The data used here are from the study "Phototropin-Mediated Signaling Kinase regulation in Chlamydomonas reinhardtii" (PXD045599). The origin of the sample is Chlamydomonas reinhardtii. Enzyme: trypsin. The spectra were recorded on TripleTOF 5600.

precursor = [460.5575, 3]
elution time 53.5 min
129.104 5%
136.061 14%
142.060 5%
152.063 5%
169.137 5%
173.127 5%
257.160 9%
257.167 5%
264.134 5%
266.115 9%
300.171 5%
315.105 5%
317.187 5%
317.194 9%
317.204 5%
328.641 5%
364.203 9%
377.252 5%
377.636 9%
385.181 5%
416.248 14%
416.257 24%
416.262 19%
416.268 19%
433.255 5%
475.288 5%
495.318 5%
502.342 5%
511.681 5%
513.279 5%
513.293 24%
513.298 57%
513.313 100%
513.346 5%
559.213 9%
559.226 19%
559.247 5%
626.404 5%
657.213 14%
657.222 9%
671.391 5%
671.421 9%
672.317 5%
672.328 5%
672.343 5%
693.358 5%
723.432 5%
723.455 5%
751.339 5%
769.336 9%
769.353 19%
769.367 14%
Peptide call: S(ph)KS(ph)PPPLPVAAR
Confidence in the match: 90%
Modifications: phosphorylation on S1 and phosphorylation on S3 | Elemental formula: C55H96N16O21P2 | Share of listed intensity explained: 39% | Bond coverage: 5 of 11 | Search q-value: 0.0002 | Taxon: Chlamydomonas reinhardtii | Order not fixed by the main ion series: S1-P5, A10-R12
Peaks accounted for: 317.194 -> y3 | 416.262 -> y4 | 513.313 -> y5 | 257.160 -> y5++ | 626.404 -> y6 | 723.455 -> y7 | 657.213 -> b5 | 377.636 -> b6++ | 300.171 -> y3-NH3 | 559.226 -> b5-H3PO4 | 328.641 -> b6-H3PO4++ | 769.367 -> b7-H3PO4 | 385.181 -> b7-H3PO4++ | 559.247 -> b10-NH3++